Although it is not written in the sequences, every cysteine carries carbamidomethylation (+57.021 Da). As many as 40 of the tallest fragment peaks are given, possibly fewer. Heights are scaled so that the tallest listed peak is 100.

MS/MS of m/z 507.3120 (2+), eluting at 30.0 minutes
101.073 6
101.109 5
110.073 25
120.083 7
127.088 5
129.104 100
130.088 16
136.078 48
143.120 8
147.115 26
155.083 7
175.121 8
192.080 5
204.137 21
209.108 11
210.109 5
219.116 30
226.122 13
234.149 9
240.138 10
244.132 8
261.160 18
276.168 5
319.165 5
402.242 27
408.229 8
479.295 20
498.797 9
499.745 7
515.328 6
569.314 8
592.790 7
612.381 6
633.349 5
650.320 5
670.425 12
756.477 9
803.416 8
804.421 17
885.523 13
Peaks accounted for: y1 (147.115), y2 (234.149), y4 (402.242), y5 (515.328), y7 (756.477), y8 (885.523), b5 (612.381), y1-H2O (129.104), y1-NH3 (130.088), b2-H2O (240.138), a1 (101.109), precursor-NH3++ (498.797), imm Q (101.073)
Possible peptides:
1) KEIQIPASK (99%)
Molecular formula: C45H80N12O14 | Share of listed intensity explained: 43% | Bond coverage: 6 of 8 | Protein: HU family DNA-binding protein (hbs, A0A1D2JWY2) | Organism: Brochothrix thermosphacta | Observed mass: 1012.609 Da | Stretches of unproven order: I3-Q4, P6-A7

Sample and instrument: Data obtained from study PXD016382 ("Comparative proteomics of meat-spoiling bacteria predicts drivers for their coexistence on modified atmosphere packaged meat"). Sample details: material: bacterial cells; medium: meat simulation medium; time: exponential growth phase. Protein cleavage by trypsin. Instrument: Q Exactive HF-X (fragmentation by HCD).